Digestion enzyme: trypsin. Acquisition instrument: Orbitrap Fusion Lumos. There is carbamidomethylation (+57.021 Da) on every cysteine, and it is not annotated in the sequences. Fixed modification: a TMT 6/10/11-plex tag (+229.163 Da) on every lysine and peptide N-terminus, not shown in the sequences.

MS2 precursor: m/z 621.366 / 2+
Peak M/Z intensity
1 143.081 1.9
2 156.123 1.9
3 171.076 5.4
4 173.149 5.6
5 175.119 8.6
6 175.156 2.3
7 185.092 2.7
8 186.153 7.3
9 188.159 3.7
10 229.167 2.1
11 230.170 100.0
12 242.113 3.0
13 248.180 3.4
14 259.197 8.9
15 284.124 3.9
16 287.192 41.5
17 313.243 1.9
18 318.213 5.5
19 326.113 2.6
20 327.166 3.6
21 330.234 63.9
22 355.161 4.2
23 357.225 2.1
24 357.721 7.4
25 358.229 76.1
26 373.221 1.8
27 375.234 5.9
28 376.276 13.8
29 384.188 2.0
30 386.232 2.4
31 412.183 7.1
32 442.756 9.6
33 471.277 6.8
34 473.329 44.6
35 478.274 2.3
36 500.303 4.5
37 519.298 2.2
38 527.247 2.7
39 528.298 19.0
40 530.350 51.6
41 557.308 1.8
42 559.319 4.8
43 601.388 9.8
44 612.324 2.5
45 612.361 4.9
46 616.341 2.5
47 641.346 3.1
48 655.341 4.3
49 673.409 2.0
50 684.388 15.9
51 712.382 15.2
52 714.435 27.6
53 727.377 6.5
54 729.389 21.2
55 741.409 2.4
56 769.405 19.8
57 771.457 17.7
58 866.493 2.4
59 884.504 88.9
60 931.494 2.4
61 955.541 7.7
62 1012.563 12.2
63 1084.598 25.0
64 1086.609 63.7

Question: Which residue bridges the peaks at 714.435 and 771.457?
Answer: They sit 57.022 apart, and that matches glycine (G) (residue mass 57.021).

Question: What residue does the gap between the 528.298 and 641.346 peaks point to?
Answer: The gap is 113.048, which matches proline (P) with oxidation, residue mass 113.048.

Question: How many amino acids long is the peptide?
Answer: 9 residues long.

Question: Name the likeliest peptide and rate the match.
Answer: GAP[+15.9949]GP[+15.9949]AGPK
Reliability: 0.90

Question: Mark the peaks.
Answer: 230.170 = tag ion, 884.504 = y7, 358.229 = b2, 330.234 = a2, 530.350 = y3, 473.329 = y2, 287.192 = b1, 714.435 = y5, 769.405 = b7, 528.298 = b4, 771.457 = y6, 684.388 = a6, 712.382 = b6, 376.276 = y1, 601.388 = y4, 442.756 = y7++, 259.197 = a1, 955.541 = y8, 357.721 = y5++, 412.183 = int P[+15.9949]GP[+15.9949]AG, 471.277 = b3, 171.076 = int P[+15.9949]G, 612.361 = prec-H2O++, 500.303 = a4, 355.161 = int AP[+15.9949]GP[+15.9949], 284.124 = int P[+15.9949]GP[+15.9949], 641.346 = b5, 242.113 = int AP[+15.9949]G, 185.092 = int AP[+15.9949], 386.232 = y6++, 741.409 = a7, 478.274 = y8++, 143.081 = int P[+15.9949]G-CO

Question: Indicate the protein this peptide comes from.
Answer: Collagen alpha-1(I) chain (Col1a1, P11087), residues 501 to 509.

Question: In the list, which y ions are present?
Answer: y1, y2, y3, y4, y5, y6, y7 and y8.